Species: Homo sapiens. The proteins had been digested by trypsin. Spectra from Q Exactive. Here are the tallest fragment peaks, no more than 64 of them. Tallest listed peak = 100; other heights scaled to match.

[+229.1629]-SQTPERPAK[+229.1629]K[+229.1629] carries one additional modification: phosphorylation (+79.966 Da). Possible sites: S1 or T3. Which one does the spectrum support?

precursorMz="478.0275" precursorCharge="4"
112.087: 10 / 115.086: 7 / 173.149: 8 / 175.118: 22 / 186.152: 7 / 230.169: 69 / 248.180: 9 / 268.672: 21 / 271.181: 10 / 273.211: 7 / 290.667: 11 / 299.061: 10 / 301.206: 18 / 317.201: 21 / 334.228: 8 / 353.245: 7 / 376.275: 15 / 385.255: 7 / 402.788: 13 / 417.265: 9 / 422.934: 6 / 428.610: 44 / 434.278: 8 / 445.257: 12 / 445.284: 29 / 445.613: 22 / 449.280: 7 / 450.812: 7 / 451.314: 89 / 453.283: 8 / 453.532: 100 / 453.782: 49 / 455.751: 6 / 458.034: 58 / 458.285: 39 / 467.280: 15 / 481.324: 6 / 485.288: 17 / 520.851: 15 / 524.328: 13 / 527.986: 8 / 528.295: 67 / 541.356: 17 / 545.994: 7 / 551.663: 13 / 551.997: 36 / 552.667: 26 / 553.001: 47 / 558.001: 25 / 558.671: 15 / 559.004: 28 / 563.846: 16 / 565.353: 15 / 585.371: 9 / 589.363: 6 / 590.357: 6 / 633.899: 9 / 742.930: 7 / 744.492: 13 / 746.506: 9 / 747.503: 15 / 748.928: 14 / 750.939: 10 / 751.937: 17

T3 carries the modification: [+229.1629]-SQT[+79.9663]PERPAK[+229.1629]K[+229.1629]. Take b1 at 317.201 and b2 at 445.257: this evidence fits T3 and not S1.

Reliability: very high, 99%
Annotated peaks:
| m/z | ion |
|---|---|
| 376.275 | y1 |
| 402.788 | y3^2 |
| 451.314 | y4^2 |
| 353.245 | y5^3 |
| 428.610 | y7^3 |
| 317.201 | b1 |
| 445.257 | b2 |
| 520.851 | y5-17^2 |
| 585.371 | y6-17^2 |
| 633.899 | y7-17^2 |
| 528.295 | b3-98 |
| 455.751 | b6-98^2 |
| 417.265 | a2 |
| 453.532 | precursor-98^4 |
| 112.087 | immonium R-17 |
| 230.169 | intact tag |
| 453.782 | precursor-98^4 iso1 |